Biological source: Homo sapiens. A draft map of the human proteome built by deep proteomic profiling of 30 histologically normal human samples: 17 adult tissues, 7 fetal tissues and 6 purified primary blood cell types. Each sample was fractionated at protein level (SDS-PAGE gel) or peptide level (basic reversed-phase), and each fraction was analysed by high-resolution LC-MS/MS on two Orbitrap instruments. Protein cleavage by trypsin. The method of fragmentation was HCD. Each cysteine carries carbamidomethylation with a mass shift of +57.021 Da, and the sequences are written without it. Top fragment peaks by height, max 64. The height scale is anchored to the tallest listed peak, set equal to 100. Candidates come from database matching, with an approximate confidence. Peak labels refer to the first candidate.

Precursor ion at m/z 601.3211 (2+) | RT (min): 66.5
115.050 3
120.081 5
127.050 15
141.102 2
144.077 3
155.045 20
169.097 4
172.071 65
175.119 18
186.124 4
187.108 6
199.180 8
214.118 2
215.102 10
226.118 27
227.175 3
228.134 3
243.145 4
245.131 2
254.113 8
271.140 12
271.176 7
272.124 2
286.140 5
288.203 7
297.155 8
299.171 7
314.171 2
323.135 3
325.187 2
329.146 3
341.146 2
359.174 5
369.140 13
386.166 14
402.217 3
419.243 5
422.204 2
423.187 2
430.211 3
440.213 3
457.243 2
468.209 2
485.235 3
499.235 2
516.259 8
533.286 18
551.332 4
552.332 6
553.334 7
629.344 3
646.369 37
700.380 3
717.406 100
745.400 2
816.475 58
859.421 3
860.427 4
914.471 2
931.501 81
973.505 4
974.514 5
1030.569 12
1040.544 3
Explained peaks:
175.12: y1
288.20: y2
419.24: y3
533.29: y4
646.37: y5
717.41: y6
816.48: y7
931.50: y8
1030.57: y9
172.07: b2
271.14: b3
386.17: b4
485.24: b5
271.18: y2-17
402.22: y3-17
516.26: y4-17
629.34: y5-17
700.38: y6-17
914.47: y8-17
155.05: b2-17
254.11: b3-17
369.14: b4-17
468.21: b5-17
144.08: a2
243.15: a3
457.24: a5
186.12: int NV-28
187.11: int VD-28
214.12: int NV
215.10: int VD
228.13: int LN
245.13: int ML
286.14: int DVA
299.17: int ALN
314.17: int VDV
329.15: int NVD
359.17: int LNM
430.21: int ALNM
Best candidate: GNVDVALNMLR
How sure: very strong, 99%
Modified residues: none
Molecular formula: C50H88N16O16S
Calculated mass: 1200.6285 Da
Error: -0.7 ppm
Bond coverage: 9 of 10